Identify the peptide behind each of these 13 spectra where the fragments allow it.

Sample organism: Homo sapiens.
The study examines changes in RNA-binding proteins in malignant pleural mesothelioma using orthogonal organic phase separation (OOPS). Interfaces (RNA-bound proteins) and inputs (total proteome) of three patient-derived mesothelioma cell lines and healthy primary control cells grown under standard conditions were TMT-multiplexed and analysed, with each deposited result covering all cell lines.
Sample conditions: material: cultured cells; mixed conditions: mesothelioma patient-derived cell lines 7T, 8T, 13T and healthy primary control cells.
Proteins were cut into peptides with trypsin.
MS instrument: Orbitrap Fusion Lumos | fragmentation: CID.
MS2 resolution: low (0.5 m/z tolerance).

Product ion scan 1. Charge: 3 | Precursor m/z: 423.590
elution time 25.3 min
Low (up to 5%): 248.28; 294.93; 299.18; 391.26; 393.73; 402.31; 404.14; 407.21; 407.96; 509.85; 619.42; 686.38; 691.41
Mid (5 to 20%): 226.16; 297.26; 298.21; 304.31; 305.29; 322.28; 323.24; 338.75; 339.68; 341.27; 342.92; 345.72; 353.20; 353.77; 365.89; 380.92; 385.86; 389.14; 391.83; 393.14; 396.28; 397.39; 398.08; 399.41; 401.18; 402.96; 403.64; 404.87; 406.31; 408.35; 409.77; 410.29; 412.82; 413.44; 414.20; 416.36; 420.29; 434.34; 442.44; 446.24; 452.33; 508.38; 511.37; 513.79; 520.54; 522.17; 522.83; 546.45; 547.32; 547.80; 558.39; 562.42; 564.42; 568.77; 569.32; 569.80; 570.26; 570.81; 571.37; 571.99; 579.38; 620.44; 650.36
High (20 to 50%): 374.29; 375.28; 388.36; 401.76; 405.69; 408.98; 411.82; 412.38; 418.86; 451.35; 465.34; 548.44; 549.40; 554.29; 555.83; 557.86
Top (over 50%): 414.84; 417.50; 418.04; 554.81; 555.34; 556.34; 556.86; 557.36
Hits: no reliable match
Observed mass: 1267.748 Da

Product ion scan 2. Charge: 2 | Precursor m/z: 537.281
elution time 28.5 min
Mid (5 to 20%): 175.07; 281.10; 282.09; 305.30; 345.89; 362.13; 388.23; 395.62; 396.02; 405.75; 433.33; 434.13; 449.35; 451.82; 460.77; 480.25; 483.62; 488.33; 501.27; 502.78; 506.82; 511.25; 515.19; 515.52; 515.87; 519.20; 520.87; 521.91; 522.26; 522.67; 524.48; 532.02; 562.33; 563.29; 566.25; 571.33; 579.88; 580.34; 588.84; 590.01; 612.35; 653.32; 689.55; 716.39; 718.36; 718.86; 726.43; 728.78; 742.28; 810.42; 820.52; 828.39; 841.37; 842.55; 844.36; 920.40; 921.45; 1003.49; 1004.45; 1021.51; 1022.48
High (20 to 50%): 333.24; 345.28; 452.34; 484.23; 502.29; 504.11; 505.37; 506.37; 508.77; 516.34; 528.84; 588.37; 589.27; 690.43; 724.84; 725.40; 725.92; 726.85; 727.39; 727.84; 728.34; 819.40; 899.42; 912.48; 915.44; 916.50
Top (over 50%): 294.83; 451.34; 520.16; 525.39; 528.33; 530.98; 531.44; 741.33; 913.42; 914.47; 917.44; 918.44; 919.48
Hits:
#1 [TMTpro]-GSYESAR (0.65)
#2 something unlisted (0.35)
Observed mass: 1072.547 Da
Ion assignments: 175.07 -> y_1 +R, 333.24 -> y_3 +SA, 362.13 -> b_1 +[TMTpro]-G, 449.35 -> b_2 +S, 612.35 -> b_3 +Y, 741.33 -> b_4 +E, 828.39 -> b_5 +S, 899.42 -> b_6 +A, 810.42 -> b_5-H2O, 528.33 -> precursor-H2O^2+, 742.28 -> b_4 isotope

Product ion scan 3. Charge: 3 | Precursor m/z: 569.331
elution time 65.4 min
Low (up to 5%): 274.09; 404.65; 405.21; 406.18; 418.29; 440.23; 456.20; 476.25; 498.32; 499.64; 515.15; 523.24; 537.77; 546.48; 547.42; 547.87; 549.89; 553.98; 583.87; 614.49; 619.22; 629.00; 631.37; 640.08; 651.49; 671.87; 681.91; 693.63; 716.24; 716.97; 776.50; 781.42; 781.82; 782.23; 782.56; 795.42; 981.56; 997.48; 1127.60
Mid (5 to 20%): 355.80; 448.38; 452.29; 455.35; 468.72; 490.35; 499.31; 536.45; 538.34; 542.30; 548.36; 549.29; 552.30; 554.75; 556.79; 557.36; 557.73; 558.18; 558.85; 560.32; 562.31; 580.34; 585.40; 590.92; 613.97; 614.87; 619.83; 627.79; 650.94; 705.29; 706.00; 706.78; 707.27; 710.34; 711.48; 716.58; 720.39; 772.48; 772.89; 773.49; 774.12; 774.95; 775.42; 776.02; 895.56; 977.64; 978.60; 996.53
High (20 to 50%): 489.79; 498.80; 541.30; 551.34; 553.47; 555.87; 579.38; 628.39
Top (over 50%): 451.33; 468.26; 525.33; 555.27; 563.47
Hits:
#1 [TMTpro]-VYSQLTMQK[TMTpro] (0.65)
#2 something unlisted (0.35)
Observed mass: 1704.971 Da
Ion assignments: 451.33 -> y_1 +K[TMTpro], 579.38 -> y_2 +Q, 710.34 -> y_3 +M, 895.56 -> b_5, 996.53 -> b_6 +T, 498.80 -> b_6^2+, 1127.60 -> b_7 +M, 628.39 -> b_8^2+ +Q, 978.60 -> b_6-H2O, 489.79 -> b_6-H2O^2+, 555.27 -> b_7-H2O^2+, 563.47 -> precursor-H2O^3+, 452.29 -> y_1 isotope, 580.34 -> y_2 isotope, 997.48 -> b_6 isotope

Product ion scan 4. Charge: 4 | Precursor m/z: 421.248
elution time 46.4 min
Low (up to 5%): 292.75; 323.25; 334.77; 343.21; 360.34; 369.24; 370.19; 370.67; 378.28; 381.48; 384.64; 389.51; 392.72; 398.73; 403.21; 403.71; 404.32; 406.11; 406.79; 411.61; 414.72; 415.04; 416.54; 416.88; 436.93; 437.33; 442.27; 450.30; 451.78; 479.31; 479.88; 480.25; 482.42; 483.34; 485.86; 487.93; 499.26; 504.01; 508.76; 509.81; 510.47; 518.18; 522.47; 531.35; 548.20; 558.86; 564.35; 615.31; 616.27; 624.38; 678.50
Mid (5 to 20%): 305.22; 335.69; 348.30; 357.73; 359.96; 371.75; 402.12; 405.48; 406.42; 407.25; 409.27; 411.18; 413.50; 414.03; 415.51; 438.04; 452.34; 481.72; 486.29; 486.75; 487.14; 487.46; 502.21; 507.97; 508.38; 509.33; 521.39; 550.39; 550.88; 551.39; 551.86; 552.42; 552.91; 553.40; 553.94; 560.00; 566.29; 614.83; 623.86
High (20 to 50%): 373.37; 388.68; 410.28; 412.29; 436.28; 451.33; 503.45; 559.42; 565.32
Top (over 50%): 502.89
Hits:
#1 [TMTpro]-MEIYRPHK[TMTpro] (0.45)
#2 something unlisted (0.55)
Observed mass: 1680.963 Da
Ion assignments: 451.33 -> y_1 +K[TMTpro], 502.89 -> y_5^2+, 559.42 -> y_6^2+ +I, 373.37 -> y_6^3+, 623.86 -> y_7^2+ +E, 436.28 -> b_1 +[TMTpro]-M, 565.32 -> b_2 +E, 678.50 -> b_3 +I, 412.29 -> b_4-H2O^2+, 566.29 -> b_2 isotope

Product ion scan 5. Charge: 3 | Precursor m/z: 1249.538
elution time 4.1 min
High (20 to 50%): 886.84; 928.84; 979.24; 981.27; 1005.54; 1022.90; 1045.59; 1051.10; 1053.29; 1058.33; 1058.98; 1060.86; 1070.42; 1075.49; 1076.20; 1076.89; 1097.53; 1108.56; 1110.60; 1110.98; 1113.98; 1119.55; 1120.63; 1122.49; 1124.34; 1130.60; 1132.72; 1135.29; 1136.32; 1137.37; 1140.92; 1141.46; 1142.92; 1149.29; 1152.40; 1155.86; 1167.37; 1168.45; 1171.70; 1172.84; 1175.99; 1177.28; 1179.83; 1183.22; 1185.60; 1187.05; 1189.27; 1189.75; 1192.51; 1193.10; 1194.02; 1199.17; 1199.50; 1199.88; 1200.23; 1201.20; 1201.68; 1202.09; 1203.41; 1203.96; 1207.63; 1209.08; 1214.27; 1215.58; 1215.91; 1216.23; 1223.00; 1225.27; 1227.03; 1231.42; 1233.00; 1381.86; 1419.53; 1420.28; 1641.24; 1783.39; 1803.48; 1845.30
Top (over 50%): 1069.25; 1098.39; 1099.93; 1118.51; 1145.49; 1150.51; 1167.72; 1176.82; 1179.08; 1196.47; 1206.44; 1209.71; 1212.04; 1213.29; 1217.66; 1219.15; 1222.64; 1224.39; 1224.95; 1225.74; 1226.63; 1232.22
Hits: unidentified
Observed mass: 3745.592 Da

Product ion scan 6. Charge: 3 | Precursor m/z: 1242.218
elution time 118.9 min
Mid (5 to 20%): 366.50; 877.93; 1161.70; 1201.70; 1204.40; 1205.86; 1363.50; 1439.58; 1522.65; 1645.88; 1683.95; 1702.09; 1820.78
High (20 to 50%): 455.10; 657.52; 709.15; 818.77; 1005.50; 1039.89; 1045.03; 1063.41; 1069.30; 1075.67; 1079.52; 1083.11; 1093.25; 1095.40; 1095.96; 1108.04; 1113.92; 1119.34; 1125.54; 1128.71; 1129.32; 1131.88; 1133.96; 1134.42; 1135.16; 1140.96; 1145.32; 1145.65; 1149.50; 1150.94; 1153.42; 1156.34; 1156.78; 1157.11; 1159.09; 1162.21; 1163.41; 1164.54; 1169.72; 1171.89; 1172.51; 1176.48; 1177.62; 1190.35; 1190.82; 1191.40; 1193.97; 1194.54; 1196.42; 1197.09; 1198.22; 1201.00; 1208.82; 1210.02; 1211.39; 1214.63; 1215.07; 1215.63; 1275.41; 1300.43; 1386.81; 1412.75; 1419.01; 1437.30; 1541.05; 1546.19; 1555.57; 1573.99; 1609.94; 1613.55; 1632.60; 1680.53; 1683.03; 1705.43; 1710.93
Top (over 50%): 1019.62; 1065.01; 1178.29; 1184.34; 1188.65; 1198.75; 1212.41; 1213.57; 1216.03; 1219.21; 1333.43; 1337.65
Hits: not identified
Observed mass: 3723.632 Da

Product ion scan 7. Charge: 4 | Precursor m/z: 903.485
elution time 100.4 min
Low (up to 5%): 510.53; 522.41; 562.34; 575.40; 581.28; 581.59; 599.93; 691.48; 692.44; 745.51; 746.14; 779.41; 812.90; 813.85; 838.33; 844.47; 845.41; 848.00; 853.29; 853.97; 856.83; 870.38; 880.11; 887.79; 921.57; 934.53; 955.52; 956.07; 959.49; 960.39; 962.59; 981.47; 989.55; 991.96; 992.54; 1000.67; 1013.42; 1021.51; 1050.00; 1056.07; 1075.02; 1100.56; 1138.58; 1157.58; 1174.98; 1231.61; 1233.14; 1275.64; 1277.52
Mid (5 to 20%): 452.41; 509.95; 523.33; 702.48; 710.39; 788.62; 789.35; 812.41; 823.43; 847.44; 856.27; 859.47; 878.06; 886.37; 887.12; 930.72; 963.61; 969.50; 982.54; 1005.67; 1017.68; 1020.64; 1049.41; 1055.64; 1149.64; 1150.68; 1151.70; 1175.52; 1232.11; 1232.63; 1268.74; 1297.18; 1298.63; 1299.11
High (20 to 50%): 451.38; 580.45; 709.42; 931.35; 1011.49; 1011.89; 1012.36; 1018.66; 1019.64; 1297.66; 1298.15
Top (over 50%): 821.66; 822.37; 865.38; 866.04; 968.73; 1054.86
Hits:
#1 [TMTpro]-EK[TMTpro]VWAHYEEQPVEEVMPVLEEK[TMTpro] (0.98)
Mods: a TMTpro tag on the N-terminus, a TMTpro tag on K2 and a TMTpro tag on K22
Explained intensity: 38%
Observed mass: 3609.911 Da
Order not fixed by the main ion series: E1-E14
Ion assignments: 451.38 -> y_1 +K[TMTpro], 580.45 -> y_2 +E, 709.42 -> y_3 +E, 822.37 -> y_4 +L, 921.57 -> y_5 +V, 1018.66 -> y_6 +P, 509.95 -> y_6^2+, 1149.64 -> y_7 +M, 788.62 -> b_14^3+, 1232.11 -> b_15^2+ +V, 821.66 -> b_15^3+, 1297.66 -> b_16^2+ +M, 865.38 -> b_16^3+, 930.72 -> b_18^3+ +PV, 1011.49 -> b_20^3+ +LE, 691.48 -> y_3-H2O, 692.44 -> y_3-NH3, 1000.67 -> y_6-H2O, 452.41 -> y_1 isotope, 581.28 -> y_2 isotope, 710.39 -> y_3 isotope, 823.43 -> y_4 isotope, 1019.64 -> y_6 isotope

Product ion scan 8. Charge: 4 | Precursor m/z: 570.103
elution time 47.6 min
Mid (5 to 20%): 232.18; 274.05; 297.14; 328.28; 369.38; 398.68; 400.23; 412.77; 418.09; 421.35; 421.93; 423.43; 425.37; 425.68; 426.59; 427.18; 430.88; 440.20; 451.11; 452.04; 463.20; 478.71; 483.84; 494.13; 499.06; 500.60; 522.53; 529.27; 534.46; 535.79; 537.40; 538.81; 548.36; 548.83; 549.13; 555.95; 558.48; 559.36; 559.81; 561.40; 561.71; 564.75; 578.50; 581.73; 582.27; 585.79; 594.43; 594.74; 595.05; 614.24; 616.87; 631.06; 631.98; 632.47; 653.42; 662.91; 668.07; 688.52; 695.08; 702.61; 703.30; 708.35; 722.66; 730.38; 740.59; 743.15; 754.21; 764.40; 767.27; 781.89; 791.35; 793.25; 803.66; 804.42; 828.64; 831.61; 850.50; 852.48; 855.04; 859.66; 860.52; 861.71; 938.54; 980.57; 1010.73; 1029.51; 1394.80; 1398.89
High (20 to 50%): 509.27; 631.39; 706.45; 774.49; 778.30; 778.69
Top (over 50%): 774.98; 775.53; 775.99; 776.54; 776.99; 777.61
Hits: none found
Observed mass: 2276.383 Da

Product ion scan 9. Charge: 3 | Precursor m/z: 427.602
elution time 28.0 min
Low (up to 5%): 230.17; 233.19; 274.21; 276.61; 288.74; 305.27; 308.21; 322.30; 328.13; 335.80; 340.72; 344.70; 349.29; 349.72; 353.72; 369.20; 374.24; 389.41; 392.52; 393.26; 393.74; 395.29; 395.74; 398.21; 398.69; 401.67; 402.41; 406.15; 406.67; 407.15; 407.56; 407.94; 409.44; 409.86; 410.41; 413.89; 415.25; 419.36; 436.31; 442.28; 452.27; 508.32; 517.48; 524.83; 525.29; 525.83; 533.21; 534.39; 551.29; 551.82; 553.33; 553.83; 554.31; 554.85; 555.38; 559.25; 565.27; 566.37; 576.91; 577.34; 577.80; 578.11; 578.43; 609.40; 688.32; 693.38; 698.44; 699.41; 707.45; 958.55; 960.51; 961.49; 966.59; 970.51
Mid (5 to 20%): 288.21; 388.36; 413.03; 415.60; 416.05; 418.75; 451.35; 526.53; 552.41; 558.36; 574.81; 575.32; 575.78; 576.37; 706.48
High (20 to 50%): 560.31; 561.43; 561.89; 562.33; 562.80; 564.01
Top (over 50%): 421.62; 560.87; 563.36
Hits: none found
Observed mass: 1279.784 Da

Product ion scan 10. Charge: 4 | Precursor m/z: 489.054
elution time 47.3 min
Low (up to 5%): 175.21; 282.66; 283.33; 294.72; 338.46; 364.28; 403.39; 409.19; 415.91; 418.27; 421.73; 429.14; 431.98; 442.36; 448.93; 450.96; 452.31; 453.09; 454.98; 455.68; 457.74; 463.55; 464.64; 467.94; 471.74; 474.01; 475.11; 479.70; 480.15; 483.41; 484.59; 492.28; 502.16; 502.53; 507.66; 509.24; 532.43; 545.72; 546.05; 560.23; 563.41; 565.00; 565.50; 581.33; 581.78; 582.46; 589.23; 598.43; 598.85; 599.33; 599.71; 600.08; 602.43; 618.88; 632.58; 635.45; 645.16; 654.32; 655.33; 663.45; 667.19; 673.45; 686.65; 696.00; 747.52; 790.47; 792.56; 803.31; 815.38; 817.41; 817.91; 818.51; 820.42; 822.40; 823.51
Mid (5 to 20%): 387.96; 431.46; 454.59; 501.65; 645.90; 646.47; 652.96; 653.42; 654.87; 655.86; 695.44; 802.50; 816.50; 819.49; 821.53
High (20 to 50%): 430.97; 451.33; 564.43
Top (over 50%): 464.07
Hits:
#1 [TMTpro]-K[TMTpro]SHEAEVLK[TMTpro] (0.75)
#2 something unlisted (0.25)
Observed mass: 1952.187 Da
Ion assignments: 451.33 -> y_1 +K[TMTpro], 564.43 -> y_2 +L, 663.45 -> y_3 +V, 581.33 -> b_5^2+, 645.90 -> b_6^2+ +E, 430.97 -> b_6^3+, 695.44 -> b_7^2+ +V, 464.07 -> b_7^3+, 501.65 -> b_8^3+ +L, 452.31 -> y_1 isotope

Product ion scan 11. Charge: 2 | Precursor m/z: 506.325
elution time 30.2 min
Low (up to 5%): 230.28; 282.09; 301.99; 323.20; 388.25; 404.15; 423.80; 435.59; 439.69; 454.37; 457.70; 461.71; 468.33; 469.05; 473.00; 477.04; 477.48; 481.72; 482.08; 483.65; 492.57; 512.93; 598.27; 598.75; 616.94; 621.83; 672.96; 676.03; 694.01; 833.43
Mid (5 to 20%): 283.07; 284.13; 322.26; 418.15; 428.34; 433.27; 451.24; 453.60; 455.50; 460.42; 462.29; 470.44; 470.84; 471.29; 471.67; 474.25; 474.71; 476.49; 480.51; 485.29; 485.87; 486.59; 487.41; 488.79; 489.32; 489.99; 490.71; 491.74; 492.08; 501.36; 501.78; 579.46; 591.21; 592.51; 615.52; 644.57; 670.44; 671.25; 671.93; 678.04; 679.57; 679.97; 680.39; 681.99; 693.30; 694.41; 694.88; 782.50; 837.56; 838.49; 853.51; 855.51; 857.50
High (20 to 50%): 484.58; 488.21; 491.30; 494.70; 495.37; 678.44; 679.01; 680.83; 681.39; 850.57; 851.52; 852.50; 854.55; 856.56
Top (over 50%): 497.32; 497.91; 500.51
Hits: none found
Observed mass: 1010.635 Da

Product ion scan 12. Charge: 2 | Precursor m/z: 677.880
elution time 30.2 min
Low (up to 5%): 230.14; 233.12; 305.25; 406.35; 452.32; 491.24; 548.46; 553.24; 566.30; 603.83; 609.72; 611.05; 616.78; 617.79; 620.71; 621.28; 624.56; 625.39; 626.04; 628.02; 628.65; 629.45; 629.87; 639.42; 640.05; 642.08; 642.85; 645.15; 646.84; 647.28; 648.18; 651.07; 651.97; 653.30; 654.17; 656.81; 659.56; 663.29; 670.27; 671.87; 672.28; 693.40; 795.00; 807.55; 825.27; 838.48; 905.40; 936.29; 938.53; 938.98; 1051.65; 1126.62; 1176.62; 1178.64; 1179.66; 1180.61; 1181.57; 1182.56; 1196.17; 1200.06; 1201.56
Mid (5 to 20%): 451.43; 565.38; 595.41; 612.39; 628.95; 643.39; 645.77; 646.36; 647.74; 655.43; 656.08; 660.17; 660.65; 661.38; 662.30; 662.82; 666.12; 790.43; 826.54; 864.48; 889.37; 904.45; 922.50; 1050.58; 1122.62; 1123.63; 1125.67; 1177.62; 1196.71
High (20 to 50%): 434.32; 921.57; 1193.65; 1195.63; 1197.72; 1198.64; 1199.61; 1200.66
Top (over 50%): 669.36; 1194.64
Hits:
#1 [TMTpro]-EGGNQNK[TMTpro] (0.99)
Mods: a TMTpro tag on the N-terminus and a TMTpro tag on K7
Explained intensity: 30%
Observed mass: 1353.745 Da
Order not fixed by the main ion series: none
Ion assignments: 451.43 -> y_1 +K[TMTpro], 565.38 -> y_2 +N, 693.40 -> y_3 +Q, 807.55 -> y_4 +N, 864.48 -> y_5 +G, 921.57 -> y_6 +G, 434.32 -> b_1 +[TMTpro]-E, 491.24 -> b_2 +G, 662.30 -> b_4 +GN, 790.43 -> b_5 +Q, 904.45 -> b_6 +N, 406.35 -> a_1, 669.36 -> precursor-H2O^2+, 452.32 -> y_1 isotope, 566.30 -> y_2 isotope, 905.40 -> b_6 isotope, 922.50 -> y_6 isotope

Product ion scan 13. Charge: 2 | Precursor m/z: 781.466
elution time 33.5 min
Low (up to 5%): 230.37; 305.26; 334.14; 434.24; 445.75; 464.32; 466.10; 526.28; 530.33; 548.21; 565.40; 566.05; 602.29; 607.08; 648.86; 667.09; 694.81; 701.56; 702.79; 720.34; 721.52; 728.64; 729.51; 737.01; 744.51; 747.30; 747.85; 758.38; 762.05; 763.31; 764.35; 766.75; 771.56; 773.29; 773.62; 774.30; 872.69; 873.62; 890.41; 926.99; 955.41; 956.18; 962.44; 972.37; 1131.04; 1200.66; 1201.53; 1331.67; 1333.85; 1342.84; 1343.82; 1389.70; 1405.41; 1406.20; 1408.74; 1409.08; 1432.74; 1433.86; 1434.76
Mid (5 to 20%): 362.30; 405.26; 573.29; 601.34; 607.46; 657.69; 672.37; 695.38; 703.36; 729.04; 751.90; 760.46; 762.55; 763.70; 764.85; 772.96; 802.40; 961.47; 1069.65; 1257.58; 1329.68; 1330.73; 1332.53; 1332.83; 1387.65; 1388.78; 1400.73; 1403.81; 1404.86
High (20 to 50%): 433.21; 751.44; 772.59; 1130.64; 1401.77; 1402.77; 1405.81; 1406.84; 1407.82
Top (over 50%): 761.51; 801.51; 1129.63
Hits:
#1 [TMTpro]-GAPAAEPGK[TMTpro]R (0.99)
Mods: a TMTpro tag on the N-terminus and a TMTpro tag on K9
Explained intensity: 49%
Observed mass: 1560.917 Da
Order not fixed by the main ion series: P7-G8
Ion assignments: 607.46 -> y_2 +K[TMTpro]R, 761.51 -> y_4 +PG, 890.41 -> y_5 +E, 961.47 -> y_6 +A, 1129.63 -> y_8 +PA, 1200.66 -> y_9 +A, 362.30 -> b_1 +[TMTpro]-G, 433.21 -> b_2 +A, 530.33 -> b_3 +P, 601.34 -> b_4 +A, 672.37 -> b_5 +A, 801.51 -> b_6 +E, 955.41 -> b_8 +PG, 1387.65 -> b_9 +K[TMTpro], 744.51 -> y_4-NH3, 334.14 -> a_1, 405.26 -> a_2, 573.29 -> a_4, 772.59 -> precursor-H2O^2+, 434.24 -> b_2 isotope, 602.29 -> b_4 isotope, 802.40 -> b_6 isotope, 962.44 -> y_6 isotope, 1130.64 -> y_8 isotope, 1201.53 -> y_9 isotope, 1388.78 -> b_9 isotope